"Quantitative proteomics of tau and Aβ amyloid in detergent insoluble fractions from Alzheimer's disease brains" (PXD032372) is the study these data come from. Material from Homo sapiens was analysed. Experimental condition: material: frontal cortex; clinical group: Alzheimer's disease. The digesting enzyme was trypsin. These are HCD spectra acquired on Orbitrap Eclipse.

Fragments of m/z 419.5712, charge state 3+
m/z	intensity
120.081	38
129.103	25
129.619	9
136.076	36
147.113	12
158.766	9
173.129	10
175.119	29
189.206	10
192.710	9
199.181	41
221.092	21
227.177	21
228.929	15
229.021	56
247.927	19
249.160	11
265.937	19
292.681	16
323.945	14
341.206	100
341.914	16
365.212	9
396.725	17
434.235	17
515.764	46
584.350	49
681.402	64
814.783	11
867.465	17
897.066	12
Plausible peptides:
- LLYGEPPKSPR (prob. 99%)
Mods: none; Molecular formula: C58H93N15O16; Theoretical neutral mass: 1255.6925 Da; Explained intensity: 61%; Cleavages seen: 5 of 10; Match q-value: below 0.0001; Protein match: Ras-specific guanine nucleotide-releasing factor 1 (RASGRF1, Q13972); Position in protein: 722-732; Organism: Homo sapiens; Precursor neutral mass: 1255.692 Da; Order not shown by the fragments: G4-E5, P7-P10
Interpreted peaks:
175.119	y1
584.350	y5
292.681	y5^2
681.402	y6
341.206	y6^2
867.465	y8
434.235	y8^2
515.764	y9^2
227.177	b2
396.725	y7-H2O^2
199.181	a2
221.092	internal-YG
136.076	imm Y